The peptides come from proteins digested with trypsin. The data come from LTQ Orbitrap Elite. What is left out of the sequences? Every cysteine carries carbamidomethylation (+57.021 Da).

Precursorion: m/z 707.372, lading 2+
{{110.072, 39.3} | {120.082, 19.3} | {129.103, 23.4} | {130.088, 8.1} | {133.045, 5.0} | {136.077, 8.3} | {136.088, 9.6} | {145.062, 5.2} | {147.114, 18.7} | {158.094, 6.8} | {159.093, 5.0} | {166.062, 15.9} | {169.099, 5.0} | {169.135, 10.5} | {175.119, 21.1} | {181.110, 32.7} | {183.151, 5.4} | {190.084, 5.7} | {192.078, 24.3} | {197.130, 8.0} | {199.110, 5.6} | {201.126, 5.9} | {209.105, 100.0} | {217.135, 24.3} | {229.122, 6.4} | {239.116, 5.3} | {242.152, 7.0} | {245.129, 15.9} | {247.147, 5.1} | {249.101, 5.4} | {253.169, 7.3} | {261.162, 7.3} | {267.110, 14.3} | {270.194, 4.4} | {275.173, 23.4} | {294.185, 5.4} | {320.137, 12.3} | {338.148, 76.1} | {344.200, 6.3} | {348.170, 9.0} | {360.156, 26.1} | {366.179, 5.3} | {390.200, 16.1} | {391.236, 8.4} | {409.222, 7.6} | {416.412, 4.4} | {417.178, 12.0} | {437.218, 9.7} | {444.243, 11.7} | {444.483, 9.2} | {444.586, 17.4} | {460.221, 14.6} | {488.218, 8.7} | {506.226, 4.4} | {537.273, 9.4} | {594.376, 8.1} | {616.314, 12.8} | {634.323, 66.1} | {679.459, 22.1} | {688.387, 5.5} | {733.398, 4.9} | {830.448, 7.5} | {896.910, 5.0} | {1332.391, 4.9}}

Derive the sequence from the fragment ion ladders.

The precursor at m/z 707.372, charge 2+, has a neutral mass of 1412.729 Da.

y ions read from the C-terminal end; the starting point is water plus a proton (19.018):
y1 147.114: +128.096 = K
y? 275.173: +128.059 = a mass that would fit Q, or A + G
y? 390.200: +115.027 = D
y? 537.273: +147.073 = F
y? 634.323: +97.050 = P
y? 733.398: +99.075 = V
y? 830.448: +97.050 = P
Gap between the last y ion and the whole peptide (MH+): 583.29 = an unread stretch

b ladder, read from the N-terminal end, beginning with a proton (1.007):
b2 209.105: +208.098 = a mass that would fit A + H
b3 338.148: +129.043 = E
b4 437.218: +99.070 = V

Between the cleavages of b 437.218 and y 830.448, by the precursor mass: 147.08 = F

Sequence with mass gaps: [208.098 Da]EVFPVPFD[128.059 Da]K.

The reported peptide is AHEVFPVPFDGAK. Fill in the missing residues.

- AH: calculated 208.096, observed 208.098
- GA: calculated 128.059, observed 128.059
The whole peptide comes to 1412.709 Da, against 1412.729 measured.

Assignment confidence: 99%
Peaks accounted for: immonium H (110.072) | immonium F (120.082) | y1-H2O (129.103) | y1-NH3 (130.088) | y1 (147.114) | internal PV-CO (169.135) | a2 (181.110) | internal PV (197.130) | y2-NH3 (201.126) | b2 (209.105) | internal FP-CO (217.135) | internal EV (229.122) | internal HE-CO (239.116) | internal FP (245.129) | internal VF (247.147) | internal HE-H2O (249.101) | internal HE (267.110) | y3 (275.173) | internal PVP (294.185) | b3-H2O (320.137) | b3 (338.148) | internal VFP (344.200) | internal HEV-H2O (348.170) | internal PFD (360.156) | internal HEV (366.179) | y4 (390.200) | a4 (409.222) | internal PFDG (417.178) | b4 (437.218) | internal PFDGA (488.218) | y5 (537.273) | y6-H2O (616.314) | y6 (634.323) | y7 (733.398) | y8 (830.448)